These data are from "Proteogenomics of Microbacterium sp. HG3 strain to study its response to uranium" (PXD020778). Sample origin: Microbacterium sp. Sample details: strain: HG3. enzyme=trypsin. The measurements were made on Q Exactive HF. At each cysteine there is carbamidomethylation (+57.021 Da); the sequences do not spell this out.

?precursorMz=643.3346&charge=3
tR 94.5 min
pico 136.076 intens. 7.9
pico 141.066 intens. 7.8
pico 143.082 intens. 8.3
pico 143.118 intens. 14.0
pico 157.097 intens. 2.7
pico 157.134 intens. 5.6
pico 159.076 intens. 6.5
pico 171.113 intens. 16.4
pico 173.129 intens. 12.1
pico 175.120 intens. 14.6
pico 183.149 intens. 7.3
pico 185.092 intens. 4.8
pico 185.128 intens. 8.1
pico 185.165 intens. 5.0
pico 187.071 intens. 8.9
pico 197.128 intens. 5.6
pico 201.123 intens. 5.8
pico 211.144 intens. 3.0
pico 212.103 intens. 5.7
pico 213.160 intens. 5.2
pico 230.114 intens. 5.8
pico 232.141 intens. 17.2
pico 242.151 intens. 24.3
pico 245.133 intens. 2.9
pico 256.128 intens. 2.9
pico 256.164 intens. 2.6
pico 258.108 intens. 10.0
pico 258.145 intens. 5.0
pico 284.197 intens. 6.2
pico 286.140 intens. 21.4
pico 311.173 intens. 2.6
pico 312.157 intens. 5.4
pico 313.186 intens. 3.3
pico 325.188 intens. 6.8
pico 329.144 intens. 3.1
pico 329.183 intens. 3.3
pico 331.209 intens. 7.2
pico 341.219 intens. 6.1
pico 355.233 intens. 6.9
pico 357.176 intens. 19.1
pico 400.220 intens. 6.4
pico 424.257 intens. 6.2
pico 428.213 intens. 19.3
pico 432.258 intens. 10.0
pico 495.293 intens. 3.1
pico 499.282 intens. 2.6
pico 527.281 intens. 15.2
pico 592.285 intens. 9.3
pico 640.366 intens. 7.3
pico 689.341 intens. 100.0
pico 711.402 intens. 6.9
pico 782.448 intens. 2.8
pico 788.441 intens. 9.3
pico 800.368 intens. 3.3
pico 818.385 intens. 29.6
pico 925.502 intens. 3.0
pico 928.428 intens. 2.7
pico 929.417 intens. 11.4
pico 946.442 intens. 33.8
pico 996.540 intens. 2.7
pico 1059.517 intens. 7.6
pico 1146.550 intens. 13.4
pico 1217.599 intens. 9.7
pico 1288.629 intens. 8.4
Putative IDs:
1. ADVAAVIAASLQEPCTVGR: near certain, 99%
Theoretical neutral mass: 1926.9833 Da
Intensity explained: 86%
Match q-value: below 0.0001
Neutral mass: 1926.982 Da
Residues whose order the peaks leave open: A1-D2
Peaks accounted for: 143.082 int(AA), 143.118 int(VA-CO), 157.097 int(VG), 157.134 int(IA-CO), 159.076 a(2), 171.113 int(VA), 173.129 int(SL-CO), 175.120 y(1), 185.128 int(IA), 185.165 int(VI-CO), 187.071 b(2), 201.123 int(SL), 212.103 int(AAS-H2O), 213.160 int(VI), 230.114 int(AAS), 232.141 y(2), 242.151 int(LQ), 256.164 int(IAA), 258.108 int(QE), 258.145 a(3), 284.197 int(AVI), 286.140 b(3), 329.183 a(4), 331.209 y(3), 341.219 int(VAAV), 355.233 int(AAVI), 357.176 b(4), 400.220 a(5), 428.213 b(5), 432.258 y(4), 527.281 b(6), 592.285 y(5), 640.366 b(7), 689.341 y(6), 711.402 b(8), 782.448 b(9), 800.368 y(7)-H2O, 818.385 y(7), 928.428 y(8)-H2O, 929.417 y(8)-NH3, 946.442 y(8), 1059.517 y(9), 1146.550 y(10), 1217.599 y(11), 1288.629 y(12)